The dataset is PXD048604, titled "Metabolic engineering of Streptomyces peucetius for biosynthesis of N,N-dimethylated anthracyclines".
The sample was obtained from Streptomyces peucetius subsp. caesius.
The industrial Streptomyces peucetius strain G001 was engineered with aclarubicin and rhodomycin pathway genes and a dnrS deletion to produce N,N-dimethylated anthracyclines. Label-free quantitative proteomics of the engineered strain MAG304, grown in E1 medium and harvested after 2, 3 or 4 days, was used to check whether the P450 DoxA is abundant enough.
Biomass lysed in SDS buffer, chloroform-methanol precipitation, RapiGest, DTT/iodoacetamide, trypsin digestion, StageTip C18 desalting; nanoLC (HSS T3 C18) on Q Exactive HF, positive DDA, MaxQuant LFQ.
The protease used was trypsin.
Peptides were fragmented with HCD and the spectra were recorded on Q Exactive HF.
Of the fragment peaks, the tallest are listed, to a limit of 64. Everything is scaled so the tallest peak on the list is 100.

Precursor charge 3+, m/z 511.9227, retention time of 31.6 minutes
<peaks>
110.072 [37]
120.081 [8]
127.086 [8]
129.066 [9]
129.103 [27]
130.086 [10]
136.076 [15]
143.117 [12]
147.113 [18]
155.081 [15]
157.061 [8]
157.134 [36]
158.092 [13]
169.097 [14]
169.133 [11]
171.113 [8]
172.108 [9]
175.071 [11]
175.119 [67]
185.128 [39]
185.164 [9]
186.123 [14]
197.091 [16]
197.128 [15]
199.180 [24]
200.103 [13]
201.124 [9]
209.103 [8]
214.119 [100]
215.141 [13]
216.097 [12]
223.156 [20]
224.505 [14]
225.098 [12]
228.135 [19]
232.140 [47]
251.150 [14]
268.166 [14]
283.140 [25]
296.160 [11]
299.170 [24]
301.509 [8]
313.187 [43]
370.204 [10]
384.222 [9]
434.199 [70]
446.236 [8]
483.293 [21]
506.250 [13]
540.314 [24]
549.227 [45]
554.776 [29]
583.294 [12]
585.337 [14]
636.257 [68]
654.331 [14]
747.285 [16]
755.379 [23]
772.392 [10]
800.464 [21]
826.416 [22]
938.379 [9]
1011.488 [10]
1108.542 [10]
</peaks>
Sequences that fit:
  LAVQALSSQSN(+0.98)GSDR | firm
Formula: C61H104N20O26; Calculated mass: 1532.7431 Da; Mass error: +2.1 ppm; Explained intensity: 35%; Cleavages seen: 7 of 14; From protein: Proteasome subunit alpha (prcA, A0ABY6I2K3); Position in protein: 182-196; Precursor neutral mass: 1532.746 Da
Peaks accounted for:
<peaks>
110.072 [37] = ?
120.081 [8] = ?
127.086 [8] = ?
129.066 [9] = ?
129.103 [27] = ?
130.086 [10] = ?
136.076 [15] = ?
143.117 [12] = ?
147.113 [18] = ?
155.081 [15] = ?
157.061 [8] = ?
157.134 [36] = a(2)
158.092 [13] = y(1)-NH3
169.097 [14] = ?
169.133 [11] = ?
171.113 [8] = ?
172.108 [9] = ?
175.071 [11] = ?
175.119 [67] = y(1)
185.128 [39] = b(2)
185.164 [9] = ?
186.123 [14] = ?
197.091 [16] = ?
197.128 [15] = ?
199.180 [24] = ?
200.103 [13] = ?
201.124 [9] = ?
209.103 [8] = ?
214.119 [100] = ?
215.141 [13] = ?
216.097 [12] = ?
223.156 [20] = ?
224.505 [14] = ?
225.098 [12] = ?
228.135 [19] = ?
232.140 [47] = ?
251.150 [14] = ?
268.166 [14] = ?
283.140 [25] = ?
296.160 [11] = ?
299.170 [24] = int(AVQ)
301.509 [8] = ?
313.187 [43] = int(QAL)
370.204 [10] = ?
384.222 [9] = ?
434.199 [70] = y(4)
446.236 [8] = ?
483.293 [21] = b(5)
506.250 [13] = prec-NH3^3
540.314 [24] = ?
549.227 [45] = y(5)
554.776 [29] = ?
583.294 [12] = ?
585.337 [14] = ?
636.257 [68] = y(6)
654.331 [14] = ?
747.285 [16] = y(7)-NH3
755.379 [23] = ?
772.392 [10] = ?
800.464 [21] = ?
826.416 [22] = ?
938.379 [9] = y(9)
1011.488 [10] = ?
1108.542 [10] = ?
</peaks>